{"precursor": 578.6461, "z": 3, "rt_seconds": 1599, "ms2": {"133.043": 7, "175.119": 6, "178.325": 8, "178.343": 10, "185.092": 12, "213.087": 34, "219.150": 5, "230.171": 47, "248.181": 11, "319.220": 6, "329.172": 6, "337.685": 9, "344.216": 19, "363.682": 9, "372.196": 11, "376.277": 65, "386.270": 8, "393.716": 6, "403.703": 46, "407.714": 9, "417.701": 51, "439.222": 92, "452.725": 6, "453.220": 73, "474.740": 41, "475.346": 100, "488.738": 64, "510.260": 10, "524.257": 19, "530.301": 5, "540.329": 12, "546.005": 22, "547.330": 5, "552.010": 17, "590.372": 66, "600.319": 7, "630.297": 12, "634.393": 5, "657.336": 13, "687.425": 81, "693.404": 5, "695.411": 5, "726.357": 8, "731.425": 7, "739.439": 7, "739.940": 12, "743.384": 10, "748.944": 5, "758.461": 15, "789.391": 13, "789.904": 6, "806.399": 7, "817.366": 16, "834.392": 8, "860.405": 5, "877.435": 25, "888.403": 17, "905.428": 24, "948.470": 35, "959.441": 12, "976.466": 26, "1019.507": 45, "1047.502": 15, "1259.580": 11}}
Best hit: (+229.16)-RAC(+57.02)GC(+57.02)AAAPDVK(+229.16)
Certainty: very strong
Modified residues: a TMT 6/10/11-plex tag on the N-terminus, carbamidomethylation on C3, carbamidomethylation on C5 and a TMT 6/10/11-plex tag on K12
Theoretical neutral mass: 1732.9118 Da
Error: +2.7 ppm
Matched intensity: 69%
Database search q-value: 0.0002
Observed mass: 1732.916 Da
Peak assignments:
imm(C(cam))	133.04
internal-PD-CO	185.09
internal-PD	213.09
tag ion	230.17
b4-NH3 2+	329.17
b4 2+	337.69
y4 2+	344.22
y1	376.28
b1	386.27
b5 2+	417.70
b6 2+	453.22
y2	475.35
b7 2+	488.74
b8 2+	524.26
y3	590.37
b3-NH3	600.32
b10 2+	630.30
b4-NH3	657.34
y4	687.43
y5	758.46
a5	806.40
b5-NH3	817.37
b5	834.39
a6	877.44
b6-NH3	888.40
b6	905.43
a7	948.47
b7-NH3	959.44
b7	976.47
a8	1019.51
b8	1047.50
b10	1259.58

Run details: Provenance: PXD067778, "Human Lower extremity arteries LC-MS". Species of origin: Homo sapiens. The study screens proteins in lower extremity arteries from patients with type 2 diabetes and from non-diabetic controls to find therapeutic targets for diabetic vascular complications. Three diabetic and three control artery samples, obtained at amputation, were labelled with a 6-plex TMT and measured together in repeated injections. Experimental condition: material: lower extremity artery. Enzyme: trypsin. How were the spectra acquired? On TripleTOF 5600, using HCD.